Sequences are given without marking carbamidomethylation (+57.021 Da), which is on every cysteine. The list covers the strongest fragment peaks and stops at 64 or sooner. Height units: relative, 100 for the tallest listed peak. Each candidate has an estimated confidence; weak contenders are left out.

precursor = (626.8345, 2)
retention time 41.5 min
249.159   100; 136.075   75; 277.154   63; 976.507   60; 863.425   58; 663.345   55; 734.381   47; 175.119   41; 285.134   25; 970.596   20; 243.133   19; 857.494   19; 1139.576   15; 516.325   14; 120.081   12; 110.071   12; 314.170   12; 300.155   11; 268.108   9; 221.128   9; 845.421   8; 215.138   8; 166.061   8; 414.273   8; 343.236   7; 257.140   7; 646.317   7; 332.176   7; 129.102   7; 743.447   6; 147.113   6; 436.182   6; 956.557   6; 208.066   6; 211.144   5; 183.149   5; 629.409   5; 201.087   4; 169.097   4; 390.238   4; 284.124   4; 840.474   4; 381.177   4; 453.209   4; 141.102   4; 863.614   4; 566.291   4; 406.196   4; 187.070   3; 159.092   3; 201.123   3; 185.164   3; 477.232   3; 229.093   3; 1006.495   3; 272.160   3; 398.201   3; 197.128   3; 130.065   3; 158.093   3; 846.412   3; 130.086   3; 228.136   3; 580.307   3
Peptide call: IYIEAPIYDR
How sure: 0.99
Modifications: none; Elemental formula: C59H89N13O17; Precursor mass error: +3.6 ppm; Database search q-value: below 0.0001; Precursor neutral mass: 1251.654 Da; Order not fixed by the main ion series: Y8-D9
Fragment annotation:
249.159  a2
136.075  imm. Y
277.154  b2
976.507  y8
863.425  y7
663.345  y5
734.381  y6
175.119  y1
243.133  IE internal
1139.576  y9
314.170  IEA internal
845.421  y7-H2O
215.138  IE-CO internal
646.317  y5-NH3
332.176  y5(2+)
436.182  y3-NH3
211.144  PI internal
183.149  PI-CO internal
201.087  EA internal
169.097  AP internal
390.238  b3
453.209  y3
141.102  AP-CO internal
566.291  y4
406.196  YIE internal
477.232  YIEA internal
158.093  y1-NH3

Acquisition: The protein sample was treated with trypsin for digestion. How were the spectra acquired? On Q Exactive, using HCD.